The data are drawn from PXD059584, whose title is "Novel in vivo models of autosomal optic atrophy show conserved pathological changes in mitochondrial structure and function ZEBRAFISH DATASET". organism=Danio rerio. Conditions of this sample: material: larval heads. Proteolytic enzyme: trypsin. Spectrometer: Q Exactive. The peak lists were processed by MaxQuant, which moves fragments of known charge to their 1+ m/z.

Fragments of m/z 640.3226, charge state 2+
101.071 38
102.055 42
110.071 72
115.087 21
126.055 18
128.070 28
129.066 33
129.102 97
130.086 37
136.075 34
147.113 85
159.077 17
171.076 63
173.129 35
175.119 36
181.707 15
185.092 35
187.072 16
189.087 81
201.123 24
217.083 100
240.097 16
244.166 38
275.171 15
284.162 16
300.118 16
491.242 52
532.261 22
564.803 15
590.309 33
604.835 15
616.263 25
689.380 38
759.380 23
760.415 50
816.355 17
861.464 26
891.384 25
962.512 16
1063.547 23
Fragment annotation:
| m/z | ion |
|---|---|
| 217.083 | b2 |
| 129.102 | y1-H2O |
| 147.113 | y1 |
| 189.087 | a2 |
| 491.242 | y4 |
| 760.415 | y7 |
| 102.055 | imm. E |
| 101.071 | imm. Q |
| 689.380 | y6 |
| 130.086 | y1-NH3 |
| 590.309 | y5 |
| 861.464 | y8 |
| 1063.547 | y10 |
| 300.118 | b3-H2O |
| 962.512 | y9 |
| 275.171 | y2 |
Leading candidate: SETTTAVVSEQK
P(correct): 99%
Modifications: none; Molecular formula: C52H90N14O23; Theoretical neutral mass: 1278.6303 Da; Bond coverage: 9 of 11; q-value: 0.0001; From protein: Titin isoform X1 (ttn.2, A0AC58GHF7); Taxon: Danio rerio; Measured neutral mass: 1278.631 Da; Residues the ladder does not order: S1-E2, S9-E10